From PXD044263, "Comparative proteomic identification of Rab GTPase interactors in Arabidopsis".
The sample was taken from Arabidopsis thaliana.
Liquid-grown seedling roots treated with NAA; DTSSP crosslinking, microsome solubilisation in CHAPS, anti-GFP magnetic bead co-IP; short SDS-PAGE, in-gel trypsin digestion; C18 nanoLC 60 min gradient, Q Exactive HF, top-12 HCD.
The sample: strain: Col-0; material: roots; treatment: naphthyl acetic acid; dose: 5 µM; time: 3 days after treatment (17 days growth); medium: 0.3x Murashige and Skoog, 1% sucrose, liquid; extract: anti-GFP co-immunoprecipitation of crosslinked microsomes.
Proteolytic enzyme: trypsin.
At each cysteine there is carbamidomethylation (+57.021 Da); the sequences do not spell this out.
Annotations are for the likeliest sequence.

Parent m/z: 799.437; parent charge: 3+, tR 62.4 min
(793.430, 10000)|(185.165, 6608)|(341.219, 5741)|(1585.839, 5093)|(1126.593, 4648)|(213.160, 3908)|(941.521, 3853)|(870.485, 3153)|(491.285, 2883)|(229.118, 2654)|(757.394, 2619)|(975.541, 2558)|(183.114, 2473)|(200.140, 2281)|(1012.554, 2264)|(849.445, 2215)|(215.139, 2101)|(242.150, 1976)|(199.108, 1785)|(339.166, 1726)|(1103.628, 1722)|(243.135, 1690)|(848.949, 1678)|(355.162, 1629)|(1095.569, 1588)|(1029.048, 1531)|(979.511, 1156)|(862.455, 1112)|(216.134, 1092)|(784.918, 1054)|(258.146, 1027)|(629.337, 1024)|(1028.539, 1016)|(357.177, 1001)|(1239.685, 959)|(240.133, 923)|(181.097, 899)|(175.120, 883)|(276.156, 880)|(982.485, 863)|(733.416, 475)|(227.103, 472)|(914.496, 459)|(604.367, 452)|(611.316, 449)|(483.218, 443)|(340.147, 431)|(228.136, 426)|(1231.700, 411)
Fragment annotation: 276.156 = y2 | 491.285 = y4 | 604.367 = y5 | 733.416 = y6 | 862.455 = y7 | 975.541 = y8 | 1103.628 = y9 | 1231.700 = y10 | 1585.839 = y13 | 793.430 = y13^2+ | 914.496 = y15^2+ | 1028.539 = y17^2+ | 213.160 = b2 | 341.219 = b3 | 258.146 = y2-18 | 784.918 = y13-17^2+ | 848.949 = y14-18^2+ | 849.445 = y14-17^2+ | 185.165 = a2 | 199.108 = int(EP-28) | 200.140 = int(QV-28) | 215.139 = int(EI-28) | 216.134 = int(SK) | 227.103 = int(EP) | 228.136 = int(QV) | 229.118 = int(VE) | 242.150 = int(LQ) | 243.135 = int(EI) | 339.166 = int(QVE-18) | 355.162 = int(PEQ) | 357.177 = int(QVE) | 483.218 = int(PEQQ) | 611.316 = int(PEQQK) | 1029.048 = y17^2+ iso1
Top hit: VLQVEIEPEQQKLEEISKEK
Certainty: secure
Other contenders: none found
Molecular formula: C105H178N26O37 | Theoretical neutral mass: 2395.2846 Da | Bonds covered: 12 of 19 | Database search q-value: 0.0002